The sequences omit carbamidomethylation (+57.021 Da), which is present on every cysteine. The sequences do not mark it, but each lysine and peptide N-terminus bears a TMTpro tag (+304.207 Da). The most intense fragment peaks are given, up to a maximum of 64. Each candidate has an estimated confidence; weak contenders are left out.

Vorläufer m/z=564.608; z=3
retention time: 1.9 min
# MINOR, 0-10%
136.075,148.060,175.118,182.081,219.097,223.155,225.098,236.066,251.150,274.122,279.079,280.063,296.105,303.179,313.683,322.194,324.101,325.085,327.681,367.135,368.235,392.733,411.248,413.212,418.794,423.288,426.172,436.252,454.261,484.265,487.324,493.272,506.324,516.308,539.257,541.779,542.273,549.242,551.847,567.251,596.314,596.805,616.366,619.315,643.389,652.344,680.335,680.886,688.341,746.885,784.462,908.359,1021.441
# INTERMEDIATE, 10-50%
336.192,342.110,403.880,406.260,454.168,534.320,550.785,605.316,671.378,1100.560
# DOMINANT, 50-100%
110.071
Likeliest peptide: TQHLSNDHICY
Posterior probability: 99%
Modifications: only the fixed ones
Calculated mass: 1690.8058 Da
Bonds covered: 10 of 10
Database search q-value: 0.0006
Protein's organism: Homo sapiens
Precursor neutral mass: 1690.802 Da
Specificity: one end was not made by the enzyme
Annotation: 110.07 -> Imm-H; 534.32 -> b2; 550.79 -> b7^2; 336.19 -> b3^2; 342.11 -> y2; 671.38 -> b3; 454.17 -> int SNDH; 406.26 -> b1; 1100.56 -> b7; 619.32 -> b8^2; 324.10 -> y2-H2O; 392.73 -> b4^2; 516.31 -> b2-H2O; 506.32 -> a2; 136.08 -> Imm-Y; 436.25 -> b5^2; 542.27 -> b7-NH3^2; 182.08 -> y1; 484.27 -> b6-H2O^2; 223.16 -> int HL-CO; 643.39 -> a3; 541.78 -> b7-H2O^2; 908.36 -> y7; 784.46 -> b4; 367.14 -> int NDH; 274.12 -> int IC; 251.15 -> int HL; 1021.44 -> y8; 327.68 -> b3-NH3^2; 493.27 -> b6^2

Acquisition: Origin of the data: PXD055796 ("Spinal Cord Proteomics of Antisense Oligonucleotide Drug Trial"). Source organism: Homo sapiens. Recorded for this sample: run type: fraction series; material: spinal cord tissue; extract: high-pH reversed-phase peptide fraction; fraction: 54. The sample was digested using trypsin. Instrument: Orbitrap Astral (fragmentation by HCD).